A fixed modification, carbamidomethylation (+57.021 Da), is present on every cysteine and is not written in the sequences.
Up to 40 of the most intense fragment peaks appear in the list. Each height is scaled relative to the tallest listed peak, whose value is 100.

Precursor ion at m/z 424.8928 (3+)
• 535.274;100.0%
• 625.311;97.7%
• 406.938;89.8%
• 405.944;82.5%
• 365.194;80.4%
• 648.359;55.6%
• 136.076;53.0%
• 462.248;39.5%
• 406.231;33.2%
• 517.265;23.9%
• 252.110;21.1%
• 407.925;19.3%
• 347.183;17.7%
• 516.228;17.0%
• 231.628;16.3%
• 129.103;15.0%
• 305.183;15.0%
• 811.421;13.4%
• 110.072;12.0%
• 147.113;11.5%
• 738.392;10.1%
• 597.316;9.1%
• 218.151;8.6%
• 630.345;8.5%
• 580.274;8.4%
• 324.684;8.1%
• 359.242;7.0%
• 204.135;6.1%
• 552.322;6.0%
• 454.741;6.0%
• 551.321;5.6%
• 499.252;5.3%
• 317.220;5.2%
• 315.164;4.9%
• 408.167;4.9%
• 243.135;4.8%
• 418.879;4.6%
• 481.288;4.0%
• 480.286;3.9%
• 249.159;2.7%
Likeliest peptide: HNIPYIETSAK 0.99
Mods: none
Monoisotopic mass: 1271.6510 Da
Error: +4.4 ppm
Explained intensity: 70%
Protein: Ras-related protein M-Ras (MRAS, O14807)
Species: Homo sapiens
Order not shown by the fragments: H1-N2
Peak labels: y5 535.274 | b5 625.311 | b3 365.194 | y6 648.359 | immonium Y 136.076 | b4 462.248 | y4 406.231 | y5-H2O 517.265 | b2 252.110 | b3-H2O 347.183 | b4++ 231.628 | y1-H2O 129.103 | y3 305.183 | y7 811.421 | immonium H 110.072 | y1 147.113 | b6 738.392 | a5 597.316 | y2 218.151 | y6-H2O 630.345 | y6++ 324.684 | y8++ 454.741 | internal IE 243.135

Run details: The sample comes from Homo sapiens. Proteins were digested with trypsin. Ions fragmented via HCD.